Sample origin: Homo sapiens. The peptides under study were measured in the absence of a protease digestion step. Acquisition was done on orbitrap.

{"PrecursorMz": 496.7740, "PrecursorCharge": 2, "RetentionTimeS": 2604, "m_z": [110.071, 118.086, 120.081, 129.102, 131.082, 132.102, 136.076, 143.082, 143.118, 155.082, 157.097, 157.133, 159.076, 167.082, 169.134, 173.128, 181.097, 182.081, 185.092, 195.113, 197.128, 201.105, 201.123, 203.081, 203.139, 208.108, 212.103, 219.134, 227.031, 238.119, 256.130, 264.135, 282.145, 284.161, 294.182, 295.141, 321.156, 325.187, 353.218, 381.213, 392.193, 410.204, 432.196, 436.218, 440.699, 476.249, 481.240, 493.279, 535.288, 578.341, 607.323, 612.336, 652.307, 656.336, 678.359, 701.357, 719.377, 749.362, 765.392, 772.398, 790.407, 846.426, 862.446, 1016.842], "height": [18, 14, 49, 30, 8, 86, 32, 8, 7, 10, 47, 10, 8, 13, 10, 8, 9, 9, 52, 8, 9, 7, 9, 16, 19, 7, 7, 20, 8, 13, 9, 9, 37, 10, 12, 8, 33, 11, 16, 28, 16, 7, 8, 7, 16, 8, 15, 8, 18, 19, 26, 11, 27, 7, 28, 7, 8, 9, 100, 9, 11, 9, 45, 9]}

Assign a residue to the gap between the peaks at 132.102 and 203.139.
The gap amounts to 71.037; the matching residue is alanine (A) at residue mass 71.037.

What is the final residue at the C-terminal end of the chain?
That is leucine or isoleucine (L/I).

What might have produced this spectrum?
SPPVPGPSAAL
Posterior probability: 0.99
Not ruled out: none in contention

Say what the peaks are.
- y1, 132.102
- a2, 157.097
- b2-H2O, 167.082
- b2, 185.092
- y2, 203.139
- int. PSA-H2O, 238.119
- int. PSA, 256.130
- b3-H2O, 264.135
- b3, 282.145
- int. PPV, 294.182
- a4, 353.218
- b4, 381.213
- int. PGPSA, 410.204
- int. PGPSAA, 481.240
- b6, 535.288
- y7, 612.336
- b8-H2O, 701.357
- b8, 719.377
- b9-H2O, 772.398
- b9, 790.407
Another precursor seems to contribute: MPSASMTRL/2 at m/z 497.25, with y5 607.323, y6 678.359, y7 765.392, y8 862.446